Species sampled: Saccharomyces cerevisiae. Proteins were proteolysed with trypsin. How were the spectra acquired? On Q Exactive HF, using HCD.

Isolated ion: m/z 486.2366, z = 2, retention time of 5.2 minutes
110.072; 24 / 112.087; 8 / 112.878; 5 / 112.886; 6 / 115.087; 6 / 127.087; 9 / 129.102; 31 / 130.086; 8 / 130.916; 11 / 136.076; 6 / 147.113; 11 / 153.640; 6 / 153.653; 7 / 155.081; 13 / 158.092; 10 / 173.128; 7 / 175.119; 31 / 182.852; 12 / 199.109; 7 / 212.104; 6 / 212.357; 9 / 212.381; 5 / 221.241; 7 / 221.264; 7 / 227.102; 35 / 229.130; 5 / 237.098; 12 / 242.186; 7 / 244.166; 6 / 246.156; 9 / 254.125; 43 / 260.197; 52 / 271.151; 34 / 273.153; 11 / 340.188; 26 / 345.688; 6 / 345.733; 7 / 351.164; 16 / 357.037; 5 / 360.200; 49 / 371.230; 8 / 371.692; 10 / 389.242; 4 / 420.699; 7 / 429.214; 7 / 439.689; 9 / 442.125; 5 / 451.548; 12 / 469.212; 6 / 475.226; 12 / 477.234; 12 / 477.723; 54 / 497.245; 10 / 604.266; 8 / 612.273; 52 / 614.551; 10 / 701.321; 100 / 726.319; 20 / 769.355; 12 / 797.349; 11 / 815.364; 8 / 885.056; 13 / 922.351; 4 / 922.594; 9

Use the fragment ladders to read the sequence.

Precursor neutral mass is 970.459 Da (m/z 486.2366, charge state 2+).

For the y series, read from the C-terminus and start from water plus a proton (19.018):
y1 175.119: +156.101 = R
y2 246.156: +71.037 = A
y3 360.200: +114.044 = N
y4 475.226: +115.026 = D
y5 604.266: +129.040 = E
y6 701.321: +97.055 = P
Step from the last y ion to MH+: 270.14 = possibly N + R

b-ion ladder, read starting at the N-terminus, from a single proton (1.007):
b2 271.151: +270.144 = possibly N + R
b4 497.245: +226.094 = possibly E + P
b5 612.273: +115.028 = D
b6 726.319: +114.046 = N
b7 797.349: +71.030 = A
Subtracting water and the last b ion from MH+: 156.11 = R

That gives (270.144 Da)PEDNAR; these steps do not settle the rest.

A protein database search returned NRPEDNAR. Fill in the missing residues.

- NR: calculated 270.144, observed 270.144
Calculated mass 970.458 Da; observed 970.459 Da.

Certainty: 0.99
Assigned peaks: 175.119 is y1, 246.156 is y2, 360.200 is y3, 475.226 is y4, 604.266 is y5, 701.321 is y6, 351.164 is y6++, 429.214 is y7++, 271.151 is b2, 497.245 is b4, 612.273 is b5, 726.319 is b6, 797.349 is b7, 158.092 is y1-NH3, 229.130 is y2-NH3, 420.699 is y7-NH3++, 254.125 is b2-NH3, 769.355 is a7, 477.234 is p-H2O++, 477.723 is p-NH3++, 199.109 is int(PE-CO), 227.102 is int(PE), 112.087 is immonium R-NH3